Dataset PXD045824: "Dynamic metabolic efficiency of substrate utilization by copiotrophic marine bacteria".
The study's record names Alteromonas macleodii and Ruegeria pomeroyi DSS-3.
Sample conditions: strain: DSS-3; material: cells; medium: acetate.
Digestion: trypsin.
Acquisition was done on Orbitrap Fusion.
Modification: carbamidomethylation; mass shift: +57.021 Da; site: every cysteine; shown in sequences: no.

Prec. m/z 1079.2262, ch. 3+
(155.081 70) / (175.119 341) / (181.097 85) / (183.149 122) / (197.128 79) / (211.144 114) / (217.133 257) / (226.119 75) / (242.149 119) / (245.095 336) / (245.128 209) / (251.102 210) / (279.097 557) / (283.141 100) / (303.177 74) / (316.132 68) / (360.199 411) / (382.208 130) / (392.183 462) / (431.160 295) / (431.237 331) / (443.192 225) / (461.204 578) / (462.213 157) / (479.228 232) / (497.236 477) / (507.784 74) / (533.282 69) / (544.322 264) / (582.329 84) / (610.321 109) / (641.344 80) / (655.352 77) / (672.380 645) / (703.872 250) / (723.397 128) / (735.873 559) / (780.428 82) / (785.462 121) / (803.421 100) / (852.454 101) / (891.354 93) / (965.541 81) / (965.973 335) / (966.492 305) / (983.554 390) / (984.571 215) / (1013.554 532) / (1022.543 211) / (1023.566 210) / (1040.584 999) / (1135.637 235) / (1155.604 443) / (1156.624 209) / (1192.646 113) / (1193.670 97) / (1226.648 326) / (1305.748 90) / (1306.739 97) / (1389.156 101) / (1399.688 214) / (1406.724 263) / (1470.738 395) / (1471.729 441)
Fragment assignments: 175.119 = y1 +R | 303.177 = y2 +Q | 360.199 = y3 +G | 431.237 = y4 +A | 544.322 = y5 +L | 672.380 = y6 +Q | 785.462 = y7 +I | 983.554 = y9 +PT | 1040.584 = y10 +G | 1155.604 = y11 +D | 1226.648 = y12 +A | 1470.738 = y14 +PM(+15.99) | 735.873 = y14^2 | 965.973 = y18^2 | 780.428 = b9 | 1022.543 = b11 +IE | 1135.637 = b12 +L | 1192.646 = b13 +G | 1305.748 = b14 +L | 655.352 = y6-NH3 | 965.541 = y9-H2O | 1023.566 = y10-NH3 | 703.872 = y14-CH4SO^2 | 155.081 = int(PG) | 183.149 = int(LP-CO) | 211.144 = int(LP) | 217.133 = int(PF-CO) | 226.119 = int(PGA) | 242.149 = int(IQ) | 245.095 = int(PM(+15.99)) | 245.128 = int(PF) | 283.141 = int(PGAG) | 316.132 = int(PM(+15.99)A) | 382.208 = int(PGAGV) | 431.160 = int(DPM(+15.99)A) | 461.204 = int(PFTD) | 497.236 = int(PGAGVD) | 1471.729 = y14 isotope
Suggested sequence: GLPGAGVDIIELGLPFTDPM(+15.99)ADGPTIQLAGQR (high, 99%)
Mods: oxidation on M20
Intensity explained: 68%
Bond coverage: 17 of 31
Protein match: Tryptophan synthase alpha chain (trpA, Q5LV87)
Precursor neutral mass: 3234.657 Da
Residues the ladder does not order: G1-I9, I10-E11, P15-D18, P19-M20, P24-T25